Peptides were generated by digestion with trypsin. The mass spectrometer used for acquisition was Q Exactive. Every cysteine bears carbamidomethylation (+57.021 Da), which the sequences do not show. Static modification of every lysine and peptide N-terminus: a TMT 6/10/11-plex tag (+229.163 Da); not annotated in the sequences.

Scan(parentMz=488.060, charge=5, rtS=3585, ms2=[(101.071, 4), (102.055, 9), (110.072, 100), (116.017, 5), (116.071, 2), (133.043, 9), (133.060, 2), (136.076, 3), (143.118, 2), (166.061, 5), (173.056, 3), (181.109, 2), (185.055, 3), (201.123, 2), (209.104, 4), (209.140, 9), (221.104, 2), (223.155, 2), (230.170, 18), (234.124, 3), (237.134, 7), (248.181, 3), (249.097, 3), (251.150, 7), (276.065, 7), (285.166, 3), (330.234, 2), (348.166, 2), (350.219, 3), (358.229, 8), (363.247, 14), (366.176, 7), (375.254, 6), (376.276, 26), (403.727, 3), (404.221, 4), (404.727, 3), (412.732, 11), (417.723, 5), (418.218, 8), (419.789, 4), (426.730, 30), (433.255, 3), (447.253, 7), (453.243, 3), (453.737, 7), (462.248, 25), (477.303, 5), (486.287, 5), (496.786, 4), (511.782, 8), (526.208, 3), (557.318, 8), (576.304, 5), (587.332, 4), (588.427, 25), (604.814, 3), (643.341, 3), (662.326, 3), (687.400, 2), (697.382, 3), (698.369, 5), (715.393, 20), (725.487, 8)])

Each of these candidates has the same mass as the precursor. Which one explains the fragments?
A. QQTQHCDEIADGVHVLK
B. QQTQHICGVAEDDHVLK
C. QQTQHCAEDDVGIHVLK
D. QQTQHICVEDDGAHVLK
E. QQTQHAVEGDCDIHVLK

E, i.e. QQTQHAVEGDCDIHVLK. Totals of matched b and y ions: 9 for A, 9 for B, 10 for C, 9 for D and 18 for E.

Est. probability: 99%
Marked peaks:
- 376.276: y1
- 588.427: y3
- 725.487: y4
- 363.247: y4(2+)
- 419.789: y5(2+)
- 477.303: y6(2+)
- 557.318: y7(2+)
- 643.341: y9(2+)
- 358.229: b1
- 486.287: b2
- 587.332: b3
- 715.393: b4
- 426.730: b5(2+)
- 462.248: b6(2+)
- 511.782: b7(2+)
- 576.304: b8(2+)
- 604.814: b9(2+)
- 662.326: b10(2+)
- 697.382: b4-18
- 698.369: b4-17
- 417.723: b5-18(2+)
- 418.218: b5-17(2+)
- 453.243: b6-18(2+)
- 453.737: b6-17(2+)
- 330.234: a1
- 687.400: a4
- 173.056: internal GD
- 181.109: internal HA-28
- 209.104: internal HA
- 209.140: internal HV-28
- 223.155: internal IH-28
- 237.134: internal HV
- 251.150: internal IH
- 276.065: internal DC
- 350.219: internal IHV
- 366.176: internal DIH
- 526.208: internal CDIH
- 101.071: immonium Q
- 102.055: immonium E
- 110.072: immonium H
- 133.043: immonium C(cam)
- 230.170: tag ion